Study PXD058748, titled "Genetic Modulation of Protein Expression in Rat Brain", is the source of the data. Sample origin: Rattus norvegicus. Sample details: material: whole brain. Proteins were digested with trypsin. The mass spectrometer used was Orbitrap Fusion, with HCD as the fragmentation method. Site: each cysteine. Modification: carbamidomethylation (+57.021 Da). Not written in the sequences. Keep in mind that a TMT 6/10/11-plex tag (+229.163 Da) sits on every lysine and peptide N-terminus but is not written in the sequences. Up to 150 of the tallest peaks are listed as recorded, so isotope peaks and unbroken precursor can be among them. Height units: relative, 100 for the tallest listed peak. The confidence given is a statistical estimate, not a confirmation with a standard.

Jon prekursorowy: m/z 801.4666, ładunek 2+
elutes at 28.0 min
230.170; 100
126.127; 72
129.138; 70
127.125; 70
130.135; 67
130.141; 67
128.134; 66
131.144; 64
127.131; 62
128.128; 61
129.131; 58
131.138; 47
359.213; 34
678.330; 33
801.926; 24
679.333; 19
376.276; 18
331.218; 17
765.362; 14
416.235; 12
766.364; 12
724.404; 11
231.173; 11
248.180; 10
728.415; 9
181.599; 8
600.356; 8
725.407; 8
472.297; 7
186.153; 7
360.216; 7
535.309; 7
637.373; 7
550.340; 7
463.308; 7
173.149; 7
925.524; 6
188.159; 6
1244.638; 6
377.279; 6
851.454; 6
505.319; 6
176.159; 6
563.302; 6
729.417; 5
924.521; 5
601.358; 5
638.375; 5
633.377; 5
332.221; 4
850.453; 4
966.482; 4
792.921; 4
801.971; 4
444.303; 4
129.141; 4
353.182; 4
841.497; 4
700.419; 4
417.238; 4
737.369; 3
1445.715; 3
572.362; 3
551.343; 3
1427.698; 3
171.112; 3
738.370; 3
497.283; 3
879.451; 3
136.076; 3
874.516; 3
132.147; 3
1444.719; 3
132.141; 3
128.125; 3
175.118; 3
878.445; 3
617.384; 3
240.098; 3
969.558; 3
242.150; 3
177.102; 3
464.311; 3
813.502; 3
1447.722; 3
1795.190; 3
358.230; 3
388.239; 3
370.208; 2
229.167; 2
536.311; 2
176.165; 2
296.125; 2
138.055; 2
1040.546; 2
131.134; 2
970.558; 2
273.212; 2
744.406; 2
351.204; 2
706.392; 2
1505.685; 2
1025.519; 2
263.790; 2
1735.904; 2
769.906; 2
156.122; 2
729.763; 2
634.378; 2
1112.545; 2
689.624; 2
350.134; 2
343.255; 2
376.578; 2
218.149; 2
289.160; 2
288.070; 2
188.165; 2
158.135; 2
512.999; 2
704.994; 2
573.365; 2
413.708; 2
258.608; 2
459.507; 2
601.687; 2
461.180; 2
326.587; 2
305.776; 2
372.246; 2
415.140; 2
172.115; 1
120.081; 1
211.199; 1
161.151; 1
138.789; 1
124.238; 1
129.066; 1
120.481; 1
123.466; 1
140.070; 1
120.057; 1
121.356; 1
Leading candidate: ELQQLQQEK - 99%
PTMs: only the fixed ones
Formula: C64[13C]8H122N16[15N]2O22
Theoretical neutral mass: 1600.9190 Da
Error: -0.2 ppm
Intensity explained: 71%
Measured neutral mass: 1600.919 Da
Identified fragments: 126.127 -> reporter ion | 127.125 -> reporter ion | 127.131 -> reporter ion | 128.125 -> reporter ion | 128.128 -> reporter ion | 128.134 -> reporter ion | 129.131 -> reporter ion | 129.138 -> reporter ion | 129.141 -> reporter ion | 130.135 -> reporter ion | 130.141 -> reporter ion | 131.134 -> reporter ion | 131.138 -> reporter ion | 131.144 -> reporter ion | 132.141 -> reporter ion 13C | 132.147 -> reporter ion 13C | 230.170 -> whole tag | 231.173 -> whole tag 13C | 331.218 -> a1 | 332.221 -> a1 13C | 359.213 -> b1 | 360.216 -> b1 13C | 370.208 -> LQQ internal | 376.276 -> y1 | 377.279 -> y1 13C | 444.303 -> a2 | 472.297 -> b2 | 505.319 -> y2 | 572.362 -> a3 | 573.365 -> a3 13C | 600.356 -> b3 | 601.358 -> b3 13C | 633.377 -> y3 | 634.378 -> y3 13C | 700.419 -> a4 | 728.415 -> b4 | 729.417 -> b4 13C | 744.406 -> y4-NH3 | 813.502 -> a5 | 841.497 -> b5 | 874.516 -> y5 | 969.558 -> b6 | 970.558 -> b6 13C
Probable second peptide in the scan: EGFDSISSSSK, charge 2, m/z 801.43; its peaks: 416.235 -> b2 | 463.308 -> y2 | 550.340 -> y3 | 563.302 -> b3 | 637.373 -> y4 | 678.330 -> b4 | 724.404 -> y5 | 765.362 -> b5 | 878.445 -> b6 | 924.521 -> y7